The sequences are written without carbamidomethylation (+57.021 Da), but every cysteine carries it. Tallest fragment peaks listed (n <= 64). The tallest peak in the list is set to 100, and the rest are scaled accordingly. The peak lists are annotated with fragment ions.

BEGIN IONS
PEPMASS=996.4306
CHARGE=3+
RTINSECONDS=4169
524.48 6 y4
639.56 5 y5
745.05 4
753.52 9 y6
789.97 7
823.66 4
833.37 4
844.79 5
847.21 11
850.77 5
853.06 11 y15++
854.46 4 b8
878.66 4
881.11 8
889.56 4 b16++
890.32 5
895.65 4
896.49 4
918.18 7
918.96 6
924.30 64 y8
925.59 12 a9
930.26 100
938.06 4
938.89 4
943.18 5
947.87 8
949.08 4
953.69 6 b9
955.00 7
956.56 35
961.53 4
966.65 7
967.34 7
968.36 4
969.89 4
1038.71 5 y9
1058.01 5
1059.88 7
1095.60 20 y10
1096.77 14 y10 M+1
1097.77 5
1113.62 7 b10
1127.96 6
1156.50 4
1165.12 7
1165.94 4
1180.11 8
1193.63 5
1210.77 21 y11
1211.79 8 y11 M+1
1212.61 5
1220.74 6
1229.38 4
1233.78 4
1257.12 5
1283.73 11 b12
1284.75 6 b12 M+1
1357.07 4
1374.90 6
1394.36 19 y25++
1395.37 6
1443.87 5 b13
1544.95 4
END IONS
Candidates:
1. LSPSFQGHVCGLCGNYDGNGNNDFTTR [very strong]
Modifications: only the fixed ones
Chemical formula: C124H183N39O44S2
Theoretical neutral mass: 2986.2723 Da
Mass error: -0.8 ppm
Bond coverage: 13 of 26
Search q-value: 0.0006
Source protein: VWFD domain-containing protein (MUC5ACL, A0A8V0ZTK4)
Protein positions: 974-1000

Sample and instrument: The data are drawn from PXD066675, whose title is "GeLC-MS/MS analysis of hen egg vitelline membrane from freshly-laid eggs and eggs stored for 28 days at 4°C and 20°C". Source organism: Gallus gallus. Sample conditions: strain: Lohmann Tradition laying hens; material: egg vitelline membrane; time: 28 days storage; treatment: storage at 4 °C. Enzyme: trypsin. Measured on LTQ Orbitrap Velos. Fragment tolerance: 0.5 m/z.